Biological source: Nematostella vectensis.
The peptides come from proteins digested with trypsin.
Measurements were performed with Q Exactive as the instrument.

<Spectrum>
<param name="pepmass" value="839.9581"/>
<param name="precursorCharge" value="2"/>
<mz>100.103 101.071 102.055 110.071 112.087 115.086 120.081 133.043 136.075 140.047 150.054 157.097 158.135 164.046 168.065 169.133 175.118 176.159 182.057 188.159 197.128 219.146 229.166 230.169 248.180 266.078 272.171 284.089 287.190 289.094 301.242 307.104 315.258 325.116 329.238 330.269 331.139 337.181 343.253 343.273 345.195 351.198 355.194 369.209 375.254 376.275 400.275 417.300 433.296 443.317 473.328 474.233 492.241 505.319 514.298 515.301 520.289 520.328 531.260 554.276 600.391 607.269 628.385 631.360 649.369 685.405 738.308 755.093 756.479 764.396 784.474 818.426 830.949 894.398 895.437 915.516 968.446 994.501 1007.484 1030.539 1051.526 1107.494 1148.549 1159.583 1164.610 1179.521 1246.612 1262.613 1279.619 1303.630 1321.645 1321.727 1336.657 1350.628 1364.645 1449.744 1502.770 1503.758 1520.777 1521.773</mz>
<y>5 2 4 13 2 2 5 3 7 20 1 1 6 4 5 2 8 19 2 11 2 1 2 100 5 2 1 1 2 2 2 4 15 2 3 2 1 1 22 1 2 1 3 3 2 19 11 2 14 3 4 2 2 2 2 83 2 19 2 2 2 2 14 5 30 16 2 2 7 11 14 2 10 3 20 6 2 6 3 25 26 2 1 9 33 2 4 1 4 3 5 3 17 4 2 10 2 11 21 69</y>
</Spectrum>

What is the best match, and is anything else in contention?
(+229.16)-LGDIGVMDESGK(+229.16)
Match confidence: 0.99

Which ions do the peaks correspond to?
102.055: E immonium, 157.097: internal GV, 230.169: intact tag, 315.258: a1, 343.253: b1, 376.275: y1, 400.275: b2, 433.296: y2, 515.301: b3, 520.328: y3, 600.391: a4, 628.385: b4, 631.360: y4-H2O, 649.369: y4, 685.405: b5, 756.479: a6, 764.396: y5, 784.474: b6, 830.949: p-H2O++, 895.437: y6, 915.516: b7, 994.501: y7, 1030.539: b8, 1051.526: y8, 1159.583: b9, 1164.610: y9, 1246.612: b10, 1262.613: y10-NH3, 1303.630: b11, 1336.657: y11

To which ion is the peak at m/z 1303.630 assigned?
What appears at m/z 1303.630 is b11, namely the first 11 residues (LGDIGVMDESG), charge 1+.

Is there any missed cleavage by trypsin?
No missed cleavages.

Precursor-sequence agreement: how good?
We calculate m/z 839.9579, so the error is +0.2 ppm.